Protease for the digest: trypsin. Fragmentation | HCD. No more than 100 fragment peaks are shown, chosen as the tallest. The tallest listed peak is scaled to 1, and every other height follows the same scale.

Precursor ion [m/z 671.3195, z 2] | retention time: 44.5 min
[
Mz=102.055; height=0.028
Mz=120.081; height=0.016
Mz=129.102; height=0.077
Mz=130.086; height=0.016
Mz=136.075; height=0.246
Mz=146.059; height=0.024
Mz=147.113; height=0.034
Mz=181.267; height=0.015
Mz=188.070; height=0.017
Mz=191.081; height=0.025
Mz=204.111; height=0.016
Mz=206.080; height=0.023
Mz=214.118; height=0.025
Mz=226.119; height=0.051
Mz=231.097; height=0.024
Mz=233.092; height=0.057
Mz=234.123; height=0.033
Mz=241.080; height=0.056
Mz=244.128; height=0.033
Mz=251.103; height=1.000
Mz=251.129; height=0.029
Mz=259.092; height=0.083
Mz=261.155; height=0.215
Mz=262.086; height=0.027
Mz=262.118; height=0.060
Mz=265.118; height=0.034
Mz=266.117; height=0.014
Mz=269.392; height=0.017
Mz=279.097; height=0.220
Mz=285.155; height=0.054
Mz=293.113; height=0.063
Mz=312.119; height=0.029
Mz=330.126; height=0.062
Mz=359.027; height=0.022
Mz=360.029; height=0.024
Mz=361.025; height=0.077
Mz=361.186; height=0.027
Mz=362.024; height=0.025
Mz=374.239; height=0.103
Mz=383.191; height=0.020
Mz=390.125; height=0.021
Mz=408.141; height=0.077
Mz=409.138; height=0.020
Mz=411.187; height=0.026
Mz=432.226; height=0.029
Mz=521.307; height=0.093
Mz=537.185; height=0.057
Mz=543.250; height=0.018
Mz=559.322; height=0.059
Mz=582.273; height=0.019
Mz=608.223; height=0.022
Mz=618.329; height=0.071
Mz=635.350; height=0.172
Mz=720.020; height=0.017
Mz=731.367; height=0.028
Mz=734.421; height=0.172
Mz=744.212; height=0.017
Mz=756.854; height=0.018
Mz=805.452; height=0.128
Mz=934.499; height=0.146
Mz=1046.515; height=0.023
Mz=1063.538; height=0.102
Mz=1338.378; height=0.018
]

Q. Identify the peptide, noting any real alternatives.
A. DYEEAVNFINK
Probability correct: 0.99

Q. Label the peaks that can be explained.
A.
imm(E) 102.055
imm(F) 120.081
y1-H2O 129.102
y1-NH3 130.086
imm(Y) 136.075
y1 147.113
VN internal 214.118
EE-CO internal 231.097
NF-CO internal 234.123
EE-H2O internal 241.080
y2-NH3 244.128
a2 251.103
EE internal 259.092
y2 261.155
NF internal 262.118
YE-CO internal 265.118
b2 279.097
AVN internal 285.155
YE internal 293.113
EEA-H2O internal 312.119
EEA internal 330.126
VNF internal 361.186
y3 374.239
b3-H2O 390.125
b3 408.141
AVNF internal 432.226
y4 521.307
b4 537.185
b5 608.223
y5-NH3 618.329
y5 635.350
y6 734.421
y7 805.452
y8 934.499
y9-NH3 1046.515
y9 1063.538

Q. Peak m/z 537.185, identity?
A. Assignment for m/z 537.185: b4, i.e. the first 4 residues (DYEE), charge 1+.

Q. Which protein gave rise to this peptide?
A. Copper transporter (CD630_12160, Q18B78), residues 70 to 80.